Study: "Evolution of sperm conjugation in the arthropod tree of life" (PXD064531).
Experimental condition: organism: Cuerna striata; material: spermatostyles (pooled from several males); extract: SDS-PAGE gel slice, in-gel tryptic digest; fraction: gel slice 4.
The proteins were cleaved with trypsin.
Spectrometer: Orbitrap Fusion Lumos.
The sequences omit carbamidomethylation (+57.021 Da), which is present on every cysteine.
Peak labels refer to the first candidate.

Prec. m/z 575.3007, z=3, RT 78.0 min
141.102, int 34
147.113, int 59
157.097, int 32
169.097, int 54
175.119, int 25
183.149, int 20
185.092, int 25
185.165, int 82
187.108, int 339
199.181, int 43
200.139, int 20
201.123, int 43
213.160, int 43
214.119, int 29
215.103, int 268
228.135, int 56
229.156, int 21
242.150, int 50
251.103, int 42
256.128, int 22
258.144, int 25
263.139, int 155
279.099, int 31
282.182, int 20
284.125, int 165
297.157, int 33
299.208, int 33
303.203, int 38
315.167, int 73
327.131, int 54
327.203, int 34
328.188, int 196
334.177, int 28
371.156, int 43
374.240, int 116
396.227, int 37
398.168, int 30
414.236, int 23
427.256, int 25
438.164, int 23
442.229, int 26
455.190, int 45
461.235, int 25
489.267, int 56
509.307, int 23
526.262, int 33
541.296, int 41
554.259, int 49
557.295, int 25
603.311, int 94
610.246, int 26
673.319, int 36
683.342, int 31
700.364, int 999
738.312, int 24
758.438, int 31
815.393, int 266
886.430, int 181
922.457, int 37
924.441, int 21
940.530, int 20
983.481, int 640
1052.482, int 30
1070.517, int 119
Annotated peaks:
700.364 y7
983.481 y10
187.108 a2
215.103 b2
815.393 y8
328.188 b3
886.430 y9
284.125 int PAD
1070.517 y11
374.240 y4
603.311 y6
185.165 int VL-CO
315.167 int GGLS
147.113 y1
489.267 y5
228.135 int GGL
169.097 int PA
327.131 int DPN
554.259 int PNDAGV
455.190 int PNDAG
201.123 int LS
371.156 int SPAD
213.160 int VL
541.296 b6
303.203 y3
327.203 int LVGG
141.102 int PA-CO
157.097 int VG
683.342 y7-NH3
398.168 int ADPN
214.119 int VGG
610.246 int PADPND
427.256 b4
185.092 int SP
258.144 int GLS
256.128 int SPA
229.156 y2-NH3
Best match: DVLVGGLSPADPNDAGVK
Probability: 0.99
Matched intensity: 83%
Bonds covered: 14 of 17